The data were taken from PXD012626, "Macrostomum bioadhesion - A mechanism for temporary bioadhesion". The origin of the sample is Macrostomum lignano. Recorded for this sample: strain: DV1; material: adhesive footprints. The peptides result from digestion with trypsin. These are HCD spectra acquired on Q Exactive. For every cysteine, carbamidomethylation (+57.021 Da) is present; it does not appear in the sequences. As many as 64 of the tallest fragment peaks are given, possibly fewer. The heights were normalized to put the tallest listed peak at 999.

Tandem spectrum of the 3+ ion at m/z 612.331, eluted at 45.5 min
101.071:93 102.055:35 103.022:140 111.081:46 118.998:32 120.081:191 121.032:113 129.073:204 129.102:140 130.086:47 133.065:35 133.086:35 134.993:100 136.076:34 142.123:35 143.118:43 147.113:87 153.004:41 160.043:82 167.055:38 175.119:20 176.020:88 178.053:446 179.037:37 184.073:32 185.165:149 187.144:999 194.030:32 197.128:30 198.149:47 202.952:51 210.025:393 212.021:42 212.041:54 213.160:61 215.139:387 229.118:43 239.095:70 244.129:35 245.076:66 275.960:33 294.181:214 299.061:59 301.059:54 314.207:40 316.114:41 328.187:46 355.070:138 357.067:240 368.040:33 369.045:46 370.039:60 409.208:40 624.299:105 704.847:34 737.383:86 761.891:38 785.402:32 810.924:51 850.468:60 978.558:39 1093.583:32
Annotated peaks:
mz,ion
147.113,y(1)
294.181,y(2)
409.208,y(3)
624.299,y(5)
737.383,y(6)
850.468,y(7)
978.558,y(8)
1093.583,y(9)
704.847,y(12)^2
810.924,y(14)^2
215.139,b(2)
314.207,b(3)
129.102,y(1)-18
130.086,y(1)-17
197.128,b(2)-18
187.144,a(2)
316.114,internal DEA
328.187,internal VLD
101.071,imm Q
102.055,imm E
120.081,imm F
ID: TLVLDEADKLLSQDFK [very strong]
Modifications: none; Calculated mass: 1833.9724 Da; Matched intensity: 45%; Cleavages seen: 11 of 15; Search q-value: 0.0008; Taxon: Macrostomum lignano; Residues the ladder does not order: T1-L2, D5-A7, S12-Q13